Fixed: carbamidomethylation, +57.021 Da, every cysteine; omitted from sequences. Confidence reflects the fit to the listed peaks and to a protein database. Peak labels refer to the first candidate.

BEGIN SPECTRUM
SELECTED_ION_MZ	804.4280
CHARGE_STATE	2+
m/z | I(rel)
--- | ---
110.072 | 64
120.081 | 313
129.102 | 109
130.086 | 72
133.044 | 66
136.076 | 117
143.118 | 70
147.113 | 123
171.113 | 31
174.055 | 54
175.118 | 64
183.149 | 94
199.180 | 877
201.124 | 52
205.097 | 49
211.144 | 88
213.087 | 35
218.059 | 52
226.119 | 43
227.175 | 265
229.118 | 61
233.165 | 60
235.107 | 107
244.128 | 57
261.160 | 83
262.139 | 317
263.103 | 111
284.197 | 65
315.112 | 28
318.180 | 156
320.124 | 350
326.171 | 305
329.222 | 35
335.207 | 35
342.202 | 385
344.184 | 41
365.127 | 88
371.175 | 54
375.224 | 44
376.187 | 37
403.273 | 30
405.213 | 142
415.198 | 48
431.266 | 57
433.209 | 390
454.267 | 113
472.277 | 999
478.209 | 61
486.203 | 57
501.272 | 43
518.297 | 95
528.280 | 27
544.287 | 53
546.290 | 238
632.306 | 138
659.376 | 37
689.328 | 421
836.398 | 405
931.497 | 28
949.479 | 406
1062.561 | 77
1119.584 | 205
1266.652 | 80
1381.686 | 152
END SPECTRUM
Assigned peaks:
mz,ion
147.11,y1
262.14,y2
375.22,y3
472.28,y4
632.31,y5
689.33,y6
836.40,y7
949.48,y8
1062.56,y9
1119.58,y10
1266.65,y11
1381.69,y12
227.18,b2
342.20,b3
546.29,b5
659.38,b6
129.10,y1-H2O
130.09,y1-NH3
244.13,y2-H2O
454.27,y4-H2O
528.28,b5-H2O
199.18,a2
518.30,a5
143.12,int(GI-CO)
171.11,int(GI)
183.15,int(PL-CO)
201.12,int(ID-CO)
205.10,int(FG)
211.14,int(PL)
218.06,int(GC)
229.12,int(ID)
233.17,int(LF-CO)
235.11,int(DF-CO)
261.16,int(LF)
263.10,int(DF)
284.20,int(GIL)
315.11,int(GCP)
318.18,int(FGI)
320.12,int(DFG)
326.17,int(PLD)
365.13,int(FGC)
371.18,int(CPL)
376.19,int(IDF)
431.27,int(FGIL)
433.21,int(IDFG)
478.21,int(LFGC)
486.20,int(CPLD)
120.08,immonium F
133.04,immonium C(cam)
Top hit: IIDFGILFGCPLDK (secure, 99%)
Modifications: only the fixed ones | Chemical formula: C76H118N16O20S | Calculated mass: 1606.8429 Da | Bond coverage: 12 of 13 | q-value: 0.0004 | Observed mass: 1606.841 Da | Stretches of unproven order: none

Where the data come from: Species listed for the study: Spodoptera frugiperda and Trichoplusia ni. The sample: strain: Sf21; material: cells; extract: tryptic peptides, high pH reversed-phase prefractionated; method: MaxQuant Andromeda peak list, HCD FTMS. The digestion used trypsin. Multiply charged fragments may be listed at their singly charged m/z, since the data were charge-deconvoluted.